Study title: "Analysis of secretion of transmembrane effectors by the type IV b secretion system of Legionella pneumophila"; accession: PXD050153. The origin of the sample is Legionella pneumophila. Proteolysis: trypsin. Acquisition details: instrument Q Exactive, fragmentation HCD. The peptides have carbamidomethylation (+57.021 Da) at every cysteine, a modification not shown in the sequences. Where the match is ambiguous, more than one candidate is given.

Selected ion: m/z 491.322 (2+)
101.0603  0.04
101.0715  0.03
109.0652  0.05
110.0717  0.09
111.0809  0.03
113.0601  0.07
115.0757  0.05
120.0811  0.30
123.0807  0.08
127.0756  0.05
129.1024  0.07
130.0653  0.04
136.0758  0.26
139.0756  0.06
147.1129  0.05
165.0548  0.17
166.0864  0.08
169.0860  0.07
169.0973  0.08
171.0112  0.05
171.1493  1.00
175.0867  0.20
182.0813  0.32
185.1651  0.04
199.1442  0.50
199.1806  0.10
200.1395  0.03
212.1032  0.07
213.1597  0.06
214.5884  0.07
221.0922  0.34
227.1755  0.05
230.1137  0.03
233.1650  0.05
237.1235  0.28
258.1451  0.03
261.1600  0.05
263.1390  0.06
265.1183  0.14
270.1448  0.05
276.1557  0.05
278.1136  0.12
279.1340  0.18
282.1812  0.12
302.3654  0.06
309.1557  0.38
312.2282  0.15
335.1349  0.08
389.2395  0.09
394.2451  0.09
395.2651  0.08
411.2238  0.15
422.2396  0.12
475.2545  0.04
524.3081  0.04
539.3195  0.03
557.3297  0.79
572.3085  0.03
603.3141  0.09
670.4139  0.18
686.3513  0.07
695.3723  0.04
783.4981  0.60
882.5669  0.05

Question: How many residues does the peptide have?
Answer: It contains 9 residues.

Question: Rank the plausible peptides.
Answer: VVLLPALEK
Confidence in the match: very strong
Close rivals: none

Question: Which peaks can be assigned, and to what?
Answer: 147.11 [y1], 276.16 [y2], 389.24 [y3], 557.33 [y5], 670.41 [y6], 783.50 [y7], 882.57 [y8], 199.14 [b2], 312.23 [b3], 129.10 [y1-H2O], 258.15 [y2-H2O], 539.32 [y5-H2O], 171.15 [a2], 169.10 [int. PA], 185.17 [int. VL-CO], 199.18 [int. LL-CO], 213.16 [int. VL], 227.18 [int. LL], 282.18 [int. LPA], 395.27 [int. LLPA], 411.22 [int. PALE]

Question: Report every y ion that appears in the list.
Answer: y1, y2, y3, y5, y6, y7 and y8.

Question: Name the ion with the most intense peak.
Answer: The peak at m/z 171.1493 is assigned to a2, which represents the first 2 residues (VV), charge 1+, minus CO.

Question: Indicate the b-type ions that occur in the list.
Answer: b2 and b3.

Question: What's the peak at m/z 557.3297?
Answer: The signal at m/z 557.3297 is annotated y5: the last 5 residues (PALEK), charge 1+.